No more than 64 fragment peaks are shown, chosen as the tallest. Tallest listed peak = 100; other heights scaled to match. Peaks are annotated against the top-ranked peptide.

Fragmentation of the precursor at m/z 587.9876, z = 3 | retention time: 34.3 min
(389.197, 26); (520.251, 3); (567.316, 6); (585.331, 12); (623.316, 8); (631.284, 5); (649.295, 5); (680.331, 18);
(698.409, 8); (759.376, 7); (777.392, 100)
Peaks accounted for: [(777.392, "y8+"), (389.197, "y8++"), (680.331, "y7+"), (585.331, "b6+"), (698.409, "b7+"), (623.316, "y6+"), (759.376, "y8-H2O+"), (567.316, "b6-H2O+")]
Putative peptide: LLEATGISTVPGSGFGQK - 0.90
Mods: none
Elemental formula: C78H128N20O26
Theoretical neutral mass: 1760.9309 Da
Mass error: +5.7 ppm
Matched intensity: 94%
Cleavages seen: 5 of 17

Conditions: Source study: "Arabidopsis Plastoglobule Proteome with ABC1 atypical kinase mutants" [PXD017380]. Organism of origin: Arabidopsis thaliana. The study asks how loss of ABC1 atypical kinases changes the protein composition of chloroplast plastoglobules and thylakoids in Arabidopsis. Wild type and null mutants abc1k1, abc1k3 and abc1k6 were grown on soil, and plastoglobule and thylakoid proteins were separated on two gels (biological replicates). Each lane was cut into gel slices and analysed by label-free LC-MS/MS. Experimental condition: strain: Col-0; time: 2.5 weeks growth; medium: soil, 16 hour photoperiod. Proteolysis was carried out with trypsin. Data acquired on Q Exactive.